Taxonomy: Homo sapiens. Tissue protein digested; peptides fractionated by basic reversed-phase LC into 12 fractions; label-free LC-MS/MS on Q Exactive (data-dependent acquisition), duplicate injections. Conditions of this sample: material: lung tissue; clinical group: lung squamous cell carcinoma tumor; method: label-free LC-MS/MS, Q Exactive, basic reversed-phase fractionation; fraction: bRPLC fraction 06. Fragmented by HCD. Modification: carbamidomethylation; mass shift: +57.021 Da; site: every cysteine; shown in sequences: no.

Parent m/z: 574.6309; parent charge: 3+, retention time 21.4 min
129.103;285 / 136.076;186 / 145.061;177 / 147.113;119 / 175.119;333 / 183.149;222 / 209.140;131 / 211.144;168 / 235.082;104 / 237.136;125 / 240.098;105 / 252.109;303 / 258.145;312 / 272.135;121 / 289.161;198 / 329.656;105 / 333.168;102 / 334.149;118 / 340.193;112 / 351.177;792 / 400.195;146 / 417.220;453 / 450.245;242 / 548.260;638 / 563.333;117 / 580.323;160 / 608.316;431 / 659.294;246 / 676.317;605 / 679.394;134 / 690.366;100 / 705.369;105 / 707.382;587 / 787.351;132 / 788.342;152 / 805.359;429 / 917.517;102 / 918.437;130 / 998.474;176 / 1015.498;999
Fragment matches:
b2+: 145.061
y1+: 175.119
internal PL-CO: 183.149
internal HV-CO: 209.140
internal PL: 211.144
internal HV: 237.136
internal NH: 252.109
b3+: 258.145
y2-NH3+: 272.135
y2+: 289.161
internal VNH: 351.177
y3-NH3+: 400.195
y3+: 417.220
internal VNHV: 450.245
y4+: 548.260
a6+: 580.323
b6+: 608.316
y5-NH3+: 659.294
y5+: 676.317
b7+: 707.382
y6-H2O+: 787.351
y6-NH3+: 788.342
y6+: 805.359
b9+: 917.517
y7+: 918.437
y8-NH3+: 998.474
y8+: 1015.498
Peptide: SGLVNHVPLEQMQNR [very high, 99%]
Theoretical neutral mass: 1720.8679 Da
Share of listed intensity explained: 83%
Bonds covered: 11 of 14
From protein: Aminoacyl tRNA synthase complex-interacting multifunctional protein 1 (AIMP1, Q12904)
Location: 191-205
Taxon: Homo sapiens
Neutral mass: 1720.871 Da